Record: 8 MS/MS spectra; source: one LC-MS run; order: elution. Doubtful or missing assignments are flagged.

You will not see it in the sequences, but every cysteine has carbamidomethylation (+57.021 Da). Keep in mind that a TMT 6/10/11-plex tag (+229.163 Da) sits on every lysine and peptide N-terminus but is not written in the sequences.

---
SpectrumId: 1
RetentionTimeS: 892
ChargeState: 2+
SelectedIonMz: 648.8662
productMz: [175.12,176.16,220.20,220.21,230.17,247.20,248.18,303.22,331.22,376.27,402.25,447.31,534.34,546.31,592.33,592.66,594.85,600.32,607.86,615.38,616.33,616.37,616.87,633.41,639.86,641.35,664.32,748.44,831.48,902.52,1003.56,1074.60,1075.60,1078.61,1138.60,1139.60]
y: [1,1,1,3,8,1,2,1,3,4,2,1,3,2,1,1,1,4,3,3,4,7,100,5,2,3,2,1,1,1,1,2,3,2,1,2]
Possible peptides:
1) TAM[+15.9949]DVSAK (90%)
Mass error: +1.4 ppm
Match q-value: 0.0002
Peak annotations:
230.17: whole tag
303.22: a1
331.22: b1
376.27: y1
402.25: b2
447.31: y2
534.34: y3
600.32: b4-CH4SO
616.87: precursor-CH4SO++
633.41: y4
639.86: precursor-H2O++
664.32: b4
748.44: y5
831.48: y6-CH4SO
902.52: y7-CH4SO

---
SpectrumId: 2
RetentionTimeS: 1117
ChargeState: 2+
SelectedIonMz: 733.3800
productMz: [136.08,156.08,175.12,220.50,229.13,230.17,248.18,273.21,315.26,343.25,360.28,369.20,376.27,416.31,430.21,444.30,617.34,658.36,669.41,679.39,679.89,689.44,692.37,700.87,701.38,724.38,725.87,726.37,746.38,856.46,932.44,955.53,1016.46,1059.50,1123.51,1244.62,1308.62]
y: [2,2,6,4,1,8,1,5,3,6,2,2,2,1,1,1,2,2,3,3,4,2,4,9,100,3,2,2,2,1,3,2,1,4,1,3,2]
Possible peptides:
1) LTM[+15.9949]EEAVSNAR (90%)
Mass error: +0.6 ppm
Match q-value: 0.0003
Peak annotations:
175.12: y1
229.13: y2-NH3
230.17: whole tag
315.26: a1
343.25: b1
416.31: a2
430.21: y4-NH3
444.30: b2
617.34: y6
701.38: precursor-CH4SO++
724.38: precursor-H2O++
746.38: y7
856.46: b6-CH4SO
955.53: b7-CH4SO
1059.50: y10-CH4SO
1123.51: y10

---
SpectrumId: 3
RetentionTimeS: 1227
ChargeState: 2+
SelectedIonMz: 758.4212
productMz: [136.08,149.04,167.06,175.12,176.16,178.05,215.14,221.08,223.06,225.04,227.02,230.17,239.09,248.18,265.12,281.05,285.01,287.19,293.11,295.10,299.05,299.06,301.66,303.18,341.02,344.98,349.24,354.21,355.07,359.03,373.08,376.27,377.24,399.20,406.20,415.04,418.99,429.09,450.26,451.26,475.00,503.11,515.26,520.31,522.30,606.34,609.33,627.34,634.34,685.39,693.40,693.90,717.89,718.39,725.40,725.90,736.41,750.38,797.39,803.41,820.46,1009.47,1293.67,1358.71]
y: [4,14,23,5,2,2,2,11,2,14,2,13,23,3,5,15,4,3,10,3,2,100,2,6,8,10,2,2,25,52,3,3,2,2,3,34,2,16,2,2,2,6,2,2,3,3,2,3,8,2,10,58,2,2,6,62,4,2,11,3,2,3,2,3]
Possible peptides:
1) GSGTSLTGGPTPVR (60%)
2) something else (40%)
Peak annotations:
175.12: y1
230.17: whole tag
287.19: b1
354.21: y3-NH3
609.33: y6-NH3

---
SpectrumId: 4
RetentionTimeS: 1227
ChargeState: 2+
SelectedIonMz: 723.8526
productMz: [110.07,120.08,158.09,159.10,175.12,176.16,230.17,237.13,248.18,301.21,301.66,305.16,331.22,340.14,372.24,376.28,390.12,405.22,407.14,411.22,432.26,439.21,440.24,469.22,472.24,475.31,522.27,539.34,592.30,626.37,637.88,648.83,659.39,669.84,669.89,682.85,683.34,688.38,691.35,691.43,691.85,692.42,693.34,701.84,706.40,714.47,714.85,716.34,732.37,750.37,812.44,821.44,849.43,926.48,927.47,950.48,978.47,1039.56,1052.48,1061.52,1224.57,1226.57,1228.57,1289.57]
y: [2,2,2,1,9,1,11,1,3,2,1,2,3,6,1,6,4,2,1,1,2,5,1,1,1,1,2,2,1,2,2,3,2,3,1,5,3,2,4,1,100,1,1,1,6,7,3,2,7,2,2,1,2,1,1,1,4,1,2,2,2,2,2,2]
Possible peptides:
1) TTCTGVEM[+15.9949]FR (90%)
Mass error: +4.2 ppm
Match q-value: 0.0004
Peak annotations:
120.08: immonium F
158.09: y1-NH3
175.12: y1
230.17: whole tag
305.16: y2-NH3
331.22: b1
405.22: y3-CH4SO
432.26: b2
469.22: y3
592.30: b3
691.85: precursor-CH4SO++
693.34: b4
714.85: precursor-H2O++
750.37: b5
821.44: a6
849.43: b6
950.48: a7
978.47: b7
1052.48: y9-CH4SO
1061.52: b8-CH4SO

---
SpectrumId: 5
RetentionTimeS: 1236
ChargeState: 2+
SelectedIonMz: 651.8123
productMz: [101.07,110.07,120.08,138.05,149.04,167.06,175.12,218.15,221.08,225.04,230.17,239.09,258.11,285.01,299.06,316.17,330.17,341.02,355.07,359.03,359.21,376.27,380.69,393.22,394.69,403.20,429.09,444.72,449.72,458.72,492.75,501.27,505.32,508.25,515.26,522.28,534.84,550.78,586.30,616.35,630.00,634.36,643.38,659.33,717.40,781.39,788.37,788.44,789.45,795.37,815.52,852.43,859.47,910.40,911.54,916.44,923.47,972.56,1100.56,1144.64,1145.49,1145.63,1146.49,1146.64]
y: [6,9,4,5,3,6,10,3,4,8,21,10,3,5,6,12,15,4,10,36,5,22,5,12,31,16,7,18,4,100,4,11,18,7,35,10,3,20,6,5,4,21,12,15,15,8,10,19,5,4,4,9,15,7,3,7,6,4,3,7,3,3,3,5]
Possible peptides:
1) TEYGDDAFR (90%)
Mass error: +0.7 ppm
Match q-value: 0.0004
Species: Oceanidesulfovibrio marinus
Peak annotations:
120.08: immonium F
175.12: y1
230.17: whole tag
393.22: y3
508.25: y4
795.37: b5
910.40: b6
Apparently also in the isolation window: EYHEQLAAM[+15.9949]EEK, charge 3, m/z 651.33; its peaks: y1 376.27, y2 505.32, b2 522.28, y3 634.36, b3 659.33, y4 781.39, b4 788.37, y5 852.43, b5 916.44, y6 923.47, b7 1100.56

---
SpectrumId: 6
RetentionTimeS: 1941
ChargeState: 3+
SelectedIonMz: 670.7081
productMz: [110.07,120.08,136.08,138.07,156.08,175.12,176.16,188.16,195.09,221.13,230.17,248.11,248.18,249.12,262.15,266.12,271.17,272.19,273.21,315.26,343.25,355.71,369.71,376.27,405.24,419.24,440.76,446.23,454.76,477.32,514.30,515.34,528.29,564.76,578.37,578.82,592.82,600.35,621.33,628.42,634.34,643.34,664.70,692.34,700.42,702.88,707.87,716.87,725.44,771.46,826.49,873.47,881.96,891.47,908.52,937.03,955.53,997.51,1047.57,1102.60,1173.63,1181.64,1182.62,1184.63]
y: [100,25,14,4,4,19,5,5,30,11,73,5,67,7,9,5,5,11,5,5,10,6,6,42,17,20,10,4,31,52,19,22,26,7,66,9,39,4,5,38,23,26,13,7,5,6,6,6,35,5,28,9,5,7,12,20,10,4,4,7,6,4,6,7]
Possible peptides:
1) HGAGSVVAFETFTTK (99%)
Mass error: +1.8 ppm
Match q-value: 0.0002
Species: Oceanidesulfovibrio marinus
Peak annotations:
110.07: immonium H
120.08: immonium F
221.13: int. TF-CO
230.17: whole tag
249.12: int. TF
369.71: b6++
376.27: y1
419.24: b7++
454.76: b8++
477.32: y2
528.29: b9++
578.37: y3
592.82: b10++
621.33: b5-H2O
634.34: b11-H2O++
643.34: b11++
664.70: precursor-H2O+++
707.87: b12-H2O++
716.87: b12++
725.44: y4
826.49: y5
908.52: b8
955.53: y6
1102.60: y7
1173.63: y8
1184.63: b10

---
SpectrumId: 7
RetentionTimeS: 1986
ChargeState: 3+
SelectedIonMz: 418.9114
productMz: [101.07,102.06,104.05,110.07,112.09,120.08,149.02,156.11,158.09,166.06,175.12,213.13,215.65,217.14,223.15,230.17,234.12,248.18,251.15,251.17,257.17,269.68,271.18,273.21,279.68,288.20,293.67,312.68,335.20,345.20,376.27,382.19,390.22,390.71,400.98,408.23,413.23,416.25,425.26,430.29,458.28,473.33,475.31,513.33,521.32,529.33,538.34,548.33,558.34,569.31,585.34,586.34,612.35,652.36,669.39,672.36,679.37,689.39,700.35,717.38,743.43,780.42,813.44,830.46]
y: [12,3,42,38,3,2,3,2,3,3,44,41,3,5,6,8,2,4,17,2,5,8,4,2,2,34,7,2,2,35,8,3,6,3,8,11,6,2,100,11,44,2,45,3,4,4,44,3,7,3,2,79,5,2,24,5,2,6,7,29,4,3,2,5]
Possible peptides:
1) DLQMIHLR (99%)
Mass error: +0.5 ppm
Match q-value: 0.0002
Species: Oceanidesulfovibrio marinus
Peak annotations:
101.07: immonium Q
104.05: immonium M
110.07: immonium H
112.09: immonium R-NH3
158.09: y1-NH3
175.12: y1
213.13: y3++
223.15: int. IH-CO
230.17: whole tag
251.15: int. IH
269.68: y4++
271.18: y2-NH3
288.20: y2
335.20: y5++
345.20: b1
382.19: int. MIH
390.71: y6-NH3++
408.23: y3-NH3
413.23: precursor-NH3+++
425.26: y3
430.29: a2
458.28: b2
521.32: y4-NH3
538.34: y4
558.34: a3
569.31: b3-NH3
586.34: b3
652.36: y5-NH3
669.39: y5
689.39: a4
700.35: b4-NH3
717.38: b4
780.42: y6-NH3
813.44: b5-NH3
830.46: b5

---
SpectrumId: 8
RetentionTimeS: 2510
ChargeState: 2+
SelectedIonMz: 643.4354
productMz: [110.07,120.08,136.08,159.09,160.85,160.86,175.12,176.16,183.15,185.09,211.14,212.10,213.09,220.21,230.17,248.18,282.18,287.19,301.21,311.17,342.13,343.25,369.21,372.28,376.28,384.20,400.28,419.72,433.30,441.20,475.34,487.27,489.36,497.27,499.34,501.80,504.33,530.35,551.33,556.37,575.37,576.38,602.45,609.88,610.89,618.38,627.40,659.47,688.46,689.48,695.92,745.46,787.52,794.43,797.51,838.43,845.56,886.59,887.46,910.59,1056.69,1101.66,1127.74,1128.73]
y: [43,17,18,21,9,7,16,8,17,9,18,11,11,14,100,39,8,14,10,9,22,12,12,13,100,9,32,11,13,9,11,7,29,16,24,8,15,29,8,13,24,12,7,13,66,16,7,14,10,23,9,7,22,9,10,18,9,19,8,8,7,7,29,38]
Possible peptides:
1) GIVGAGILK (99%)
Mass error: +2.1 ppm
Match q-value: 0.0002
Species: Oceanidesulfovibrio marinus
Peak annotations:
230.17: whole tag
287.19: b1
372.28: a2
376.28: y1
400.28: b2
489.36: y2
499.34: b3
556.37: b4
602.45: y3
627.40: b5
659.47: y4
787.52: y6
797.51: b7
886.59: y7
910.59: b8

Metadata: In terms of species, the sample is from Oceanidesulfovibrio marinus. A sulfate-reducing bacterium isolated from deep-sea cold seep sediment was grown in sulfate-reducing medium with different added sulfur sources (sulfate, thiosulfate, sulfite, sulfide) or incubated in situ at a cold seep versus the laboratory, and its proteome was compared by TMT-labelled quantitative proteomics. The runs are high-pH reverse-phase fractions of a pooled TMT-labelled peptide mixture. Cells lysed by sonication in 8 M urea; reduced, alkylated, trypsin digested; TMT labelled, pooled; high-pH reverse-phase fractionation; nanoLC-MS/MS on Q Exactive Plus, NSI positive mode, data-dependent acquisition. Sample conditions: run type: fraction series; strain: CS1; material: cells. The proteins underwent trypsin digestion. Fragmentation was carried out by HCD, with Q Exactive Plus as the instrument.